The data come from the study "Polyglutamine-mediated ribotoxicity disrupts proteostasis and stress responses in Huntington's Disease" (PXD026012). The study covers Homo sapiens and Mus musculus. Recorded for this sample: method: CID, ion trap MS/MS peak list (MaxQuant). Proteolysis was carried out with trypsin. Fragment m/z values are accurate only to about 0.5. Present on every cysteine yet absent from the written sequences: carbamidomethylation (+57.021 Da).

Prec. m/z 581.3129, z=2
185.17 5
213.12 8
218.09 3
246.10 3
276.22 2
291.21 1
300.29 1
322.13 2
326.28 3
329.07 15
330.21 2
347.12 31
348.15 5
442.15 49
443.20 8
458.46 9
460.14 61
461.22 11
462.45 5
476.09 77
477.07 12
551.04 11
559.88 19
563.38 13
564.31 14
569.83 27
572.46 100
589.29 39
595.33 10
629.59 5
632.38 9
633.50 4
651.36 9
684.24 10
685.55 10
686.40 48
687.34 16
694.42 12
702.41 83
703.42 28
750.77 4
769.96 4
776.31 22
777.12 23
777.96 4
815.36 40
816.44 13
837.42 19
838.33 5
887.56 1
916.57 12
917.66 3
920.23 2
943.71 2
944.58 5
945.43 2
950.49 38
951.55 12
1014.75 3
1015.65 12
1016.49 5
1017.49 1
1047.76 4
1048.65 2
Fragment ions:
476.09 → y4
589.29 → y5 +L
702.41 → y6 +L
916.57 → y8 +TI
246.10 → b2 +[Carbamyl]-AM
460.14 → b4 +TI
686.40 → b6 +LL
944.58 → b8 +EE
329.07 → b3-H2O
442.15 → b4-H2O
347.12 → y3 or b3
815.36 → y7 or b7
572.46 → p-H2O^2
443.20 → b4-H2O M+1
461.22 → b4 M+1
477.07 → y4 M+1
687.34 → b6 M+1
703.42 → y6 M+1
917.66 → y8 M+1
945.43 → b8 M+1
Top candidate: [Carbamyl]-AMTILLEEAK (90%)
Chemical formula: C50H88N12O17S
Calculated monoisotopic mass: 1160.6111 Da
Error: +0.1 ppm
Backbone bonds with an ion: 5 of 9
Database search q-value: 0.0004
Taxon: Homo sapiens
Measured neutral mass: 1160.611 Da
Stretches of unproven order: A1-M2, T3-I4, A9-K10